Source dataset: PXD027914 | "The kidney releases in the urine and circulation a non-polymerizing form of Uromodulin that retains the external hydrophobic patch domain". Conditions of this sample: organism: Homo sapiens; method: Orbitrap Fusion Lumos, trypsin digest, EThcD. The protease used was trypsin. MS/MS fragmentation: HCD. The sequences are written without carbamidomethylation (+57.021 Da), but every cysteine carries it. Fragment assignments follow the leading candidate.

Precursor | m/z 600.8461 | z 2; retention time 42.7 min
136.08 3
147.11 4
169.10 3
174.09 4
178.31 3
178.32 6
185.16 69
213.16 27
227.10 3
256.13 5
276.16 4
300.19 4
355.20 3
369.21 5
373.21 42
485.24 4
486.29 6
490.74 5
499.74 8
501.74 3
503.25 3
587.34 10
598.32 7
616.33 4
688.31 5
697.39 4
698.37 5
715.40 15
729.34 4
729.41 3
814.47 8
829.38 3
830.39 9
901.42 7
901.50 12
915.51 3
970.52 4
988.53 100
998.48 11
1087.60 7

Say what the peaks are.
ion	m/z
y1+ +K	147.11
y2+ +E	276.16
y3+ +P	373.21
y5+ +TL	587.34
y7+ +VQ	814.47
y8+ +S	901.50
y9+ +S	988.53
y10+ +V	1087.60
b2+ +LV	213.16
b3+ +S	300.19
b5+ +SV	486.29
b7+ +QT	715.40
y3-H2O+	355.20
y9-H2O+	970.52
b4-H2O+	369.21
b7-H2O+	697.39
b7-NH3+	698.37
a2+	185.16
int. PE	227.10

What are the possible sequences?
LVSSVQTLPEK, 99%

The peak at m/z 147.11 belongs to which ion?
The peak at m/z 147.11 belongs to y1+, i.e. the last residue (K), charge 1+.

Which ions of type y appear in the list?
y1, y2, y3, y5, y7, y8, y9 and y10.

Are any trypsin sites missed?
No missed sites.